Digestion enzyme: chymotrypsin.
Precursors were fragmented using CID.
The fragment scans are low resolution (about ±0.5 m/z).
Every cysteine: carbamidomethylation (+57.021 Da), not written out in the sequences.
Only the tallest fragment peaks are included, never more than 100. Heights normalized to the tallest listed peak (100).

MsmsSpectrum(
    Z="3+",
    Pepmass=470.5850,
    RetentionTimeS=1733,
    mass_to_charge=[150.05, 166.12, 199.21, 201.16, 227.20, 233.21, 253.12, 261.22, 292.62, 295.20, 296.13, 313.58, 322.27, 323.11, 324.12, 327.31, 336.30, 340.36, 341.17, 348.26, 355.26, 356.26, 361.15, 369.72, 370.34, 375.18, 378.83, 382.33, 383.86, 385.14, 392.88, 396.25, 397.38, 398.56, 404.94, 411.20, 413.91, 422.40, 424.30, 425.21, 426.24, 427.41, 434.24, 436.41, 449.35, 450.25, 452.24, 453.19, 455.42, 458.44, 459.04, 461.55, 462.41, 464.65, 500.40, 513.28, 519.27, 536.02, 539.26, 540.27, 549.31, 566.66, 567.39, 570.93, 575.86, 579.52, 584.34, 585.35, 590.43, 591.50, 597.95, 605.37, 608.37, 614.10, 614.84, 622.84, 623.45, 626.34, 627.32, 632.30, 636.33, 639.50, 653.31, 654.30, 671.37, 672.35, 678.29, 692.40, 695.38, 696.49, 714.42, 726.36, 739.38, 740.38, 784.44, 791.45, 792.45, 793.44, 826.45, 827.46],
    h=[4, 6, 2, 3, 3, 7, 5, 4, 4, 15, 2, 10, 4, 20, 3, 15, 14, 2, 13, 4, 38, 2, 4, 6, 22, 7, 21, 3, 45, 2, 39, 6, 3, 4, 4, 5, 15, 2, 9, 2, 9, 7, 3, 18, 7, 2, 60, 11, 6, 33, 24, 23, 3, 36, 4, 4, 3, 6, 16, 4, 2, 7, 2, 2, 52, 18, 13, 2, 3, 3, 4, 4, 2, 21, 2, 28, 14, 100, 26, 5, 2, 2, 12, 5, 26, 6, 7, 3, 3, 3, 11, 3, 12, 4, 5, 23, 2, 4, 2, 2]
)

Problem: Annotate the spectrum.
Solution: 626.34 y6, 383.86 b7-H2O 2+, 392.88 b7 2+, 464.65 precursor-H2O 3+, 622.84 b12 2+, 627.32 y6 M+1, 671.37 b6, 370.34 y7 2+, 436.41 b8 2+, 579.52 b11 2+, 539.26 y5, 413.91 y8 2+, 327.31 b6-H2O 2+, 336.30 b6 2+, 584.34 b5, 653.31 b6-H2O, 739.38 y7, 313.58 y6 2+, 672.35 b6 M+1, 166.12 y1, 253.12 y2, 411.20 y4, 784.44 b7, 654.30 b6-H2O M+1, 740.38 y7 M+1, 513.28 b4, 540.27 y5 M+1, 585.35 b5 M+1, 826.45 y8

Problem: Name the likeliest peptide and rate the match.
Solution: QRVEASISKASSF - 99%

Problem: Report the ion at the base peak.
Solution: The peak at m/z 626.34 belongs to y6, i.e. the last 6 residues (SKASSF), charge 1+.

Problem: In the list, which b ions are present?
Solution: b4, b5, b6, b7, b8, b11 and b12.

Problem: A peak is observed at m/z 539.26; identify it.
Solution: The ion y5 gives the peak at m/z 539.26; it corresponds to the last 5 residues (KASSF), charge 1+.

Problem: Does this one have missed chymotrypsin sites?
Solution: No.